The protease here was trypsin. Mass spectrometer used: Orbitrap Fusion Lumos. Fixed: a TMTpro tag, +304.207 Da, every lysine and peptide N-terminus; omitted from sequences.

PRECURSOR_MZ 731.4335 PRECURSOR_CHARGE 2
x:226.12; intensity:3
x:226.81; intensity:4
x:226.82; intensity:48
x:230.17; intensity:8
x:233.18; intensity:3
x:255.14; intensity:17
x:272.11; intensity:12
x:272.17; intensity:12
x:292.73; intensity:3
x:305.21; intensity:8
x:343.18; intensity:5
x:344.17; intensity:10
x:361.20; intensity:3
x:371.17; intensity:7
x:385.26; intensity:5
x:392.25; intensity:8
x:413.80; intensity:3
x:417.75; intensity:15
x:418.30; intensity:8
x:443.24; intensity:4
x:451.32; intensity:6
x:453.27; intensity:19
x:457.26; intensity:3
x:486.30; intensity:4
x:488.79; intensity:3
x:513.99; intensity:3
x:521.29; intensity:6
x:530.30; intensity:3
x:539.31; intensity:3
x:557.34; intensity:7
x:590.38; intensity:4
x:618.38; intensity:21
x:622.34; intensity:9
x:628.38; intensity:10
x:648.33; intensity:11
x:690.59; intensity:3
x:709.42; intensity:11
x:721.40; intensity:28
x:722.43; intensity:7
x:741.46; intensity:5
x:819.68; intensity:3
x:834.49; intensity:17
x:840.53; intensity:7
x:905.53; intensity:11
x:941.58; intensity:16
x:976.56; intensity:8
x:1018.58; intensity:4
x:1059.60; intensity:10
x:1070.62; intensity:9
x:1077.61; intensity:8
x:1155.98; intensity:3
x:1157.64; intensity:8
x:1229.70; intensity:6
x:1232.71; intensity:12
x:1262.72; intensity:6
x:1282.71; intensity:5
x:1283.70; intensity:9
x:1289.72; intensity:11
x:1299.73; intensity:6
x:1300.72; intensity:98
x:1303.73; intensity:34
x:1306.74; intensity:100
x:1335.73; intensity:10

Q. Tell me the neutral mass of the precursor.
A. The m/z less the proton mass (1.00728), all multiplied by 2, is 1460.852 Da.

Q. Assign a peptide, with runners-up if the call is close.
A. SETVIAATLPR
Reliability: 99%

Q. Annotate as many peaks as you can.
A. y2-NH3 = 255.14, y2 = 272.17, cleaved tag = 305.21, y3 = 385.26, b1 = 392.25, y4 = 486.30, b2 = 521.29, y5 = 557.34, b3 = 622.34, y6 = 628.38, b4 = 721.40, precursor-H2O++ = 722.43, y7 = 741.46, b5 = 834.49, y8 = 840.53, b6 = 905.53, y9 = 941.58, b7 = 976.56, b8-H2O = 1059.60, y10 = 1070.62, b8 = 1077.61

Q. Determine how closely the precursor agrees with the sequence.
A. The calculated value is m/z 731.4334, and the resulting error is +0.1 ppm.

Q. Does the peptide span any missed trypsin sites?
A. The peptide contains none.

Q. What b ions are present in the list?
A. b1, b2, b3, b4, b5, b6, b7 and b8.